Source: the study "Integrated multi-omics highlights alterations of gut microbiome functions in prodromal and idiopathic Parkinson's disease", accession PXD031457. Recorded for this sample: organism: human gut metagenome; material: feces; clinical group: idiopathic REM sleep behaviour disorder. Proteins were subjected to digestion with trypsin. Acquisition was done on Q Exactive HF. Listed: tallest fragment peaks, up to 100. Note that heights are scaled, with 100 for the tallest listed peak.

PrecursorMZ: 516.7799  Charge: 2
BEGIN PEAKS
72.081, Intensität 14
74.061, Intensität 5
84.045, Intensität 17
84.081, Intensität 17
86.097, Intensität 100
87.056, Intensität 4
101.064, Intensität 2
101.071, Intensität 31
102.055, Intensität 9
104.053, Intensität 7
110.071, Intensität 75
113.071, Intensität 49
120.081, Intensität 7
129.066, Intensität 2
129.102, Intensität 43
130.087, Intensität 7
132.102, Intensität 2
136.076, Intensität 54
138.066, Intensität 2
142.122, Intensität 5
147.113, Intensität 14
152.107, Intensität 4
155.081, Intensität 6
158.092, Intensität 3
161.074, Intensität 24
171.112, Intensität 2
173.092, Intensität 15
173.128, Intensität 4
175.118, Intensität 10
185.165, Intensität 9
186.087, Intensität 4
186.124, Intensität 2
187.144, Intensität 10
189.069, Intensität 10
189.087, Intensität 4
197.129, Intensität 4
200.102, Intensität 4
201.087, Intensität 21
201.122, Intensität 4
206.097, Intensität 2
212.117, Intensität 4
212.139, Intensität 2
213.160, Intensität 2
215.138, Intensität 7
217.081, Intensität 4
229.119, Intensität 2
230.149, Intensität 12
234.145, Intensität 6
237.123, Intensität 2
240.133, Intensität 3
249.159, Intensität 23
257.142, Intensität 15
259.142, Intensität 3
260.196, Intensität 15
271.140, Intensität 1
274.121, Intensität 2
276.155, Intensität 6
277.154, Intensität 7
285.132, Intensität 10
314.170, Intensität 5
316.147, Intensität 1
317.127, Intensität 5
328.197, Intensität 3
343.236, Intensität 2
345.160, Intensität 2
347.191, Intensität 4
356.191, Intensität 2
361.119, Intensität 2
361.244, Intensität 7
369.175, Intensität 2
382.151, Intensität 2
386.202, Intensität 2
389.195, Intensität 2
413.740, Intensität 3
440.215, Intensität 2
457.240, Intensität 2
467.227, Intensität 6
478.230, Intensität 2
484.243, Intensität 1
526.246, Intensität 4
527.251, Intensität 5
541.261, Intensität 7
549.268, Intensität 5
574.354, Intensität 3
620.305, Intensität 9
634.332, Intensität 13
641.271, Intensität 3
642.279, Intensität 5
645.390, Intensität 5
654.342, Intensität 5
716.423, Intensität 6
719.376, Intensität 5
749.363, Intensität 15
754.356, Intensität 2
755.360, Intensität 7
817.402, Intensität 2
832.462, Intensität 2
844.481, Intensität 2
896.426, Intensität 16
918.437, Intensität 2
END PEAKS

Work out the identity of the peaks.
86.097,immonium L/I
101.071,immonium Q
161.074,a(2)
84.081,immonium K-NH3
84.045,immonium Q-NH3
260.196,y(2)
72.081,immonium V
189.069,b(2)
104.053,immonium M
361.244,y(3)
716.423,y(7)
317.127,b(3)
74.061,immonium T
645.390,y(6)
87.056,immonium N
413.740,y(8)-H2O++
574.354,y(5)
356.191,int(AANV)
132.102,y(1)
844.481,y(8)
343.236,y(3)-H2O
386.202,int(ANVT)
271.140,int(QAA)

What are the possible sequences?
GMQAANVTKL
Est. probability: 99%

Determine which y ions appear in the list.
y1, y2, y3, y5, y6, y7 and y8.

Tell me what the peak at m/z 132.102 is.
The peak at m/z 132.102 is assigned to y(1), which represents the last residue (L), charge 1+.